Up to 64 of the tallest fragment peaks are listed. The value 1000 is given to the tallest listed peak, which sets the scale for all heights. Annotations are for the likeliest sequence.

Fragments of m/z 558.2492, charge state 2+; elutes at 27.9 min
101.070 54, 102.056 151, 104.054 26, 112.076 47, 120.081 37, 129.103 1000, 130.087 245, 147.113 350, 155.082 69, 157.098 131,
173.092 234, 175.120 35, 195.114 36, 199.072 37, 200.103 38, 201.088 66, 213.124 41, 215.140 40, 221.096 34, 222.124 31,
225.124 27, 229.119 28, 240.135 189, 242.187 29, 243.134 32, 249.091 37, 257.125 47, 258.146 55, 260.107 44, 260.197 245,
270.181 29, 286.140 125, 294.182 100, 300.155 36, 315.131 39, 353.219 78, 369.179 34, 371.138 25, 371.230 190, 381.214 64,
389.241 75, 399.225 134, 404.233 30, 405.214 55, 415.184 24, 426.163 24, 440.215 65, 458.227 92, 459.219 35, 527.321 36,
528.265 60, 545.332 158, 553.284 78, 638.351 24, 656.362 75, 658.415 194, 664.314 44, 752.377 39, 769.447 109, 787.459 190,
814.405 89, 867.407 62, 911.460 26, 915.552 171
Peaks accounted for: imm. Q = 101.070; imm. M = 104.054; imm. F = 120.081; y1-H2O = 129.103; y1-NH3 = 130.087; y1 = 147.113; a2 = 221.096; b2 = 249.091; y2 = 294.182; y3-H2O = 404.233; y3-NH3 = 405.214; y4 = 553.284; y5-NH3 = 664.314; y6 = 752.377; y7 = 867.407
Candidate: M(ox)TDAQMQFK (prob. 99%)
Mods: oxidation on M1
Molecular formula: C46H74N12O16S2
Mass error: +4.6 ppm
Explained intensity: 36%
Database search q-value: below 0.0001
Measured neutral mass: 1114.484 Da
Stretches of unproven order: M1-T2, A4-Q5, M6-Q7
Probable co-eluting peptide: AEKELGVEIK [z=2] - b2 = 201.088; y2 = 260.197; y3 = 389.241; b4 = 458.227; y5 = 545.332; y6 = 658.415; y7 = 787.459; y8 = 915.552

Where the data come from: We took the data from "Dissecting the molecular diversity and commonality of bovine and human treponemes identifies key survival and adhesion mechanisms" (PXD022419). Conditions of this sample: material: cell pellet. Proteolysis was carried out with trypsin. Acquired on Q Exactive.